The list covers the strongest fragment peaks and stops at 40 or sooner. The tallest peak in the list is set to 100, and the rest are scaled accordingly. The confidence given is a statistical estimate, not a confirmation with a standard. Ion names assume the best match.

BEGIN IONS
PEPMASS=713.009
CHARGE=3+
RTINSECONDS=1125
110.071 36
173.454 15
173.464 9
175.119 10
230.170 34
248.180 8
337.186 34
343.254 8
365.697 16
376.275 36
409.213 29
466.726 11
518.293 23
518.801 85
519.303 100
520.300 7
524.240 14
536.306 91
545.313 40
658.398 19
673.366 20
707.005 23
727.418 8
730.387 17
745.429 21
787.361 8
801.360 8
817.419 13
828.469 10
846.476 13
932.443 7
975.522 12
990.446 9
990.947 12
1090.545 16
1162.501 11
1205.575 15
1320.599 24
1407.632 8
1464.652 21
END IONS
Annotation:
y1 376.28
y2 536.31
y3 673.37
y3^2 337.19
y4 730.39
y4^2 365.70
y5 817.42
y5^2 409.21
y6 932.44
y6^2 466.73
y7^2 524.24
y8 1162.50
b1 343.25
b3 545.31
b4 658.40
b5 745.43
b6 846.48
b7 975.52
b8 1090.55
b9 1205.58
b10 1320.60
b11 1407.63
b12 1464.65
b13^2 801.36
y2-18 518.29
b5-18 727.42
b6-18 828.47
parent-18^3 707.01
immonium H 110.07
intact tag 230.17
Proposed sequence: (tmt)-LSDLSTEDDDSGHC(cam)K(tmt)
Est. probability: 99%
Also possible: none close
Modified residues: a TMT 6/10/11-plex tag on the N-terminus, carbamidomethylation on C14 and a TMT 6/10/11-plex tag on K15; Theoretical neutral mass: 2136.0047 Da; Intensity explained: 71%; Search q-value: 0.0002; Protein match: Outer dense fiber protein 2 (ODF2, Q5BJF6); Residues: 105-119; Order taken from the database: S2-D3

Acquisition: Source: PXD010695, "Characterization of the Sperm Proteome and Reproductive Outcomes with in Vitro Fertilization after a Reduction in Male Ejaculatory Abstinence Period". Sample organism: Homo sapiens. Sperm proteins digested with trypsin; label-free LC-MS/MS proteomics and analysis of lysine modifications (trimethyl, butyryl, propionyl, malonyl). For digestion, trypsin was used. Instrument = Orbitrap Fusion; fragmentation = HCD.